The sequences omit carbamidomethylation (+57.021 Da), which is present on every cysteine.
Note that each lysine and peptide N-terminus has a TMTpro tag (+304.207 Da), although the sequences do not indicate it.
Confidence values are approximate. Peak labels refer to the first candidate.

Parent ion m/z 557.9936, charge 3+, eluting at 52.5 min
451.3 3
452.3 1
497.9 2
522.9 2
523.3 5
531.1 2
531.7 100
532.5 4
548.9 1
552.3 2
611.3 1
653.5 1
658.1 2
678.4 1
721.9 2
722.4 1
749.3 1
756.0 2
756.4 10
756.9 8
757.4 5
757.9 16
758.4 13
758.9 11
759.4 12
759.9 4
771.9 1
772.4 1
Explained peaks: 451.3 y(1) +K; 497.9 b(5)(2+)
Matches:
- FREQENLK 90%
Modifications: only the fixed ones
Molecular formula: C62[13C]14H124N16[15N]4O21
Calculated mass: 1670.9601 Da
Error: -0.7 ppm
Intensity explained: 2%
Bond coverage: 2 of 7
Precursor neutral mass: 1670.959 Da

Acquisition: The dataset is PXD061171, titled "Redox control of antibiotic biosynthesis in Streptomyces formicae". This one is from Streptomyces formicae. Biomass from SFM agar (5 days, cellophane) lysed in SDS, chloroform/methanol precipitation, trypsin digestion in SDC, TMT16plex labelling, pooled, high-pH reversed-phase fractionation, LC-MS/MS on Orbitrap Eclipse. Protein digestion was performed with trypsin. The mass spectrometer used was Orbitrap Eclipse, with CID as the fragmentation method. Low-resolution MS/MS; allow 0.5 m/z on fragment masses.